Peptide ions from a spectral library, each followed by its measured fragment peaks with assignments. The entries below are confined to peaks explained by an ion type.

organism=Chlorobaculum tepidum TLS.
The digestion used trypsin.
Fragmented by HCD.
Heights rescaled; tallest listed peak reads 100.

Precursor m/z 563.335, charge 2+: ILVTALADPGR
199.180 41 a2
201.123 9 int(VT)
227.175 44 b2
312.167 8 y3-NH3
329.193 100 y3
515.258 11 y5
628.341 25 y6
699.378 15 y7
800.426 46 y8
899.492 37 y9
Probability: 0.99

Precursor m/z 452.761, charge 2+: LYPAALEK
233.128 13 int(YP-CO)
240.134 66 int(PAA)
249.159 86 a2
258.145 10 y2-H2O
261.123 10 int(YP)
276.155 8 y2
277.154 7 b2
314.687 40 y6²⁺
353.219 23 int(PAAL)
385.209 6 int(AALE)
389.240 16 y3
460.277 18 y4
482.261 19 int(PAALE)
531.316 32 y5
628.366 100 y6
Probability: 0.99